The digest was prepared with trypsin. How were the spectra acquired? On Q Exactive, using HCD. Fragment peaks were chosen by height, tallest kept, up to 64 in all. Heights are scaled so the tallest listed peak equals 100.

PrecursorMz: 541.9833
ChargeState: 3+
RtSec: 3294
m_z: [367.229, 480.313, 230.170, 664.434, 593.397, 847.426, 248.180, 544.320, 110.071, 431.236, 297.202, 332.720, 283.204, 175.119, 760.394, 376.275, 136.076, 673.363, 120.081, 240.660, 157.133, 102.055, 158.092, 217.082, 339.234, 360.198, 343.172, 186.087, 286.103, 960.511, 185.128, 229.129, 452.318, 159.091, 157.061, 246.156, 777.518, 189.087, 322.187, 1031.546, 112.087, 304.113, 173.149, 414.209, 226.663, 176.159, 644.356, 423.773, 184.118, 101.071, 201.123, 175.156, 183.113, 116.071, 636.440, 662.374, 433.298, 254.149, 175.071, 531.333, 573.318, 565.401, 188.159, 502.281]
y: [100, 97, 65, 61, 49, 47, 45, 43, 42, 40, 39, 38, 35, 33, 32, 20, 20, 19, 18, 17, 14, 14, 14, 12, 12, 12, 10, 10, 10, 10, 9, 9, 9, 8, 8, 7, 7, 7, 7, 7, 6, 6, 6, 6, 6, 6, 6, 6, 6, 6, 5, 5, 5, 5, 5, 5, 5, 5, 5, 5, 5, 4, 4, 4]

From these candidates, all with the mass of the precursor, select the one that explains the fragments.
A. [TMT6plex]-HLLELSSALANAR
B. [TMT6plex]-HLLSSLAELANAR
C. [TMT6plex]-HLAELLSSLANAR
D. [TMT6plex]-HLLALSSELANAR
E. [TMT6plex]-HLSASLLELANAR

D; [TMT6plex]-HLLALSSELANAR. Matched ions (b and y): 12 for A, 13 for B, 9 for C, 19 for D and 10 for E.

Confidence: near certain, 99%
Ion assignments: y1 at 175.119, y2 at 246.156, y3 at 360.198, y4 at 431.236, y5 at 544.320, y6 at 673.363, y7 at 760.394, y8 at 847.426, y9 at 960.511, y10 at 1031.546, b1 at 367.229, b1²⁺ at 184.118, b2 at 480.313, b2²⁺ at 240.660, b3 at 593.397, b3²⁺ at 297.202, b4 at 664.434, b4²⁺ at 332.720, b5 at 777.518, y1-NH3 at 158.092, y2-NH3 at 229.129, y3-NH3 at 343.172, y4-NH3 at 414.209, b6-H2O²⁺ at 423.773, a1 at 339.234, a2 at 452.318, a3 at 565.401, a4 at 636.440, internal-SS-H2O at 157.061, internal-LA-CO at 157.133, internal-SS at 175.071, internal-LS-H2O at 183.113, internal-LA at 185.128, internal-AN at 186.087, internal-SE-CO at 189.087, internal-LS at 201.123, internal-SE at 217.082, internal-SSE-H2O at 286.103, internal-SSE at 304.113, immonium E at 102.055, immonium H at 110.071, immonium R-NH3 at 112.087, tag ion at 230.170